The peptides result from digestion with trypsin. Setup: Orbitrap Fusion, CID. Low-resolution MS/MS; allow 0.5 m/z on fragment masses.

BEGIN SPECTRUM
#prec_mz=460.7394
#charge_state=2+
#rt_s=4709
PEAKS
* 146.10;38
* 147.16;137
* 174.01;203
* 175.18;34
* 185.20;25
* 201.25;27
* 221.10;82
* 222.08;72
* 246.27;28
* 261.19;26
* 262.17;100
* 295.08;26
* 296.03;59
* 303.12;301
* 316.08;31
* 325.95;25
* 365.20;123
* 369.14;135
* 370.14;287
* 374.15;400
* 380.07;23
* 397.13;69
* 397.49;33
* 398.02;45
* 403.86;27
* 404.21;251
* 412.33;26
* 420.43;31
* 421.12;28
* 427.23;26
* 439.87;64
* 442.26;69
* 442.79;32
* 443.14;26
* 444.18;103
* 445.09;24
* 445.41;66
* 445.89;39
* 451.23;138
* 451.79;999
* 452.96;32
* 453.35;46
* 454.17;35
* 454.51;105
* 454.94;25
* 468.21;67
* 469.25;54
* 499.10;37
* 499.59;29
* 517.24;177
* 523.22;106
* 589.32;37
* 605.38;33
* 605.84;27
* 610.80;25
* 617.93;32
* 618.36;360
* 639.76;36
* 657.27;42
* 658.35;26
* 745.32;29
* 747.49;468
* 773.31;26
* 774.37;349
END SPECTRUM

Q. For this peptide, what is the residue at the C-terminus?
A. K, lysine.

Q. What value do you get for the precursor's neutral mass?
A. 919.464 Da, which is the difference m/z − 1.00728 multiplied by 2.

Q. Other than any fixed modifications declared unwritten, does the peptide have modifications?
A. Yep: acetylation on the N-terminus.

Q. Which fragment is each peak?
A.
147.16 y1 +K
246.27 y2 +V
618.36 y6
747.49 y7 +E
374.15 y7^2
174.01 b1 +(+42.01)-M
774.37 b7
365.20 y7-H2O^2
657.27 b6-H2O
146.10 a1
303.12 b2 or y3
404.21 y4 or b3
517.24 b4 or y5
451.79 p-H2O^2

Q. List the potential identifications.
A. (+42.01)-METITGVK (0.99)

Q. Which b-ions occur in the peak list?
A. b1 and b7.

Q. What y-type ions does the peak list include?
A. y1, y2, y6 and y7.

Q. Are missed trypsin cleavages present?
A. No.

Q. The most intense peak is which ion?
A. The ion p-H2O^2 gives the peak at m/z 451.79; it corresponds to the whole peptide after loss of water.